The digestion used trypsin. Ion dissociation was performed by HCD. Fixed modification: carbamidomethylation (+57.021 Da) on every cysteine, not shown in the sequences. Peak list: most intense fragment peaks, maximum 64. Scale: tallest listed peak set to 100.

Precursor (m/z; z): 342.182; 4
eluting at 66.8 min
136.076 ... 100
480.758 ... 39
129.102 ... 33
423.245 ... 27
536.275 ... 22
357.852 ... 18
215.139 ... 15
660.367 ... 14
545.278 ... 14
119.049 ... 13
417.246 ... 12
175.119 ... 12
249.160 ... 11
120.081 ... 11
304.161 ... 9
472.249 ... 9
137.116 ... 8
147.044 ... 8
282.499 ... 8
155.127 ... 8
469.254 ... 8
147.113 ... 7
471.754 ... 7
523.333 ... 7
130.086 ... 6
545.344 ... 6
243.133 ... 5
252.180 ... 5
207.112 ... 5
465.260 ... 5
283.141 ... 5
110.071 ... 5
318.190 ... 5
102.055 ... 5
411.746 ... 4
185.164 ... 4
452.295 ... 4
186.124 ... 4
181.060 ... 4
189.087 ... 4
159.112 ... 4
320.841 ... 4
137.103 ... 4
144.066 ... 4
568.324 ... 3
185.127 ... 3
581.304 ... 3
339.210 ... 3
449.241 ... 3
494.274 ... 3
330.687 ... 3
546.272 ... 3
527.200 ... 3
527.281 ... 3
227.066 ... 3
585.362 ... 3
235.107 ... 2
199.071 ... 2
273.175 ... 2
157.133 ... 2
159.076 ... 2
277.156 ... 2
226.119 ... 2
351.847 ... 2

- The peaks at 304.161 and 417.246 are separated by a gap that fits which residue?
  The interval measures 113.085 and matches leucine or isoleucine (L/I), residue mass 113.084.

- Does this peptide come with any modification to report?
  Yes, the following: deamidation on N4.

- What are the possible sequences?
  YLEN[Deamidated]GKDKLER 99%

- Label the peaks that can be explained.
  175.119 y1
304.161 y2
417.246 y3
545.344 y4
273.175 y4^2+
660.367 y5
330.687 y5^2+
423.245 y7^2+
282.499 y7^3+
480.758 y8^2+
320.841 y8^3+
545.278 y9^2+
277.156 b2
471.754 y8-H2O^2+
472.249 y8-NH3^2+
536.275 y9-H2O^2+
249.160 a2
186.124 int(GK)
215.139 int(LE-CO)
243.133 int(LE)
102.055 imm. E
136.076 imm. Y

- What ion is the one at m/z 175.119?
  That peak, m/z 175.119, is y1: the last residue (R), charge 1+.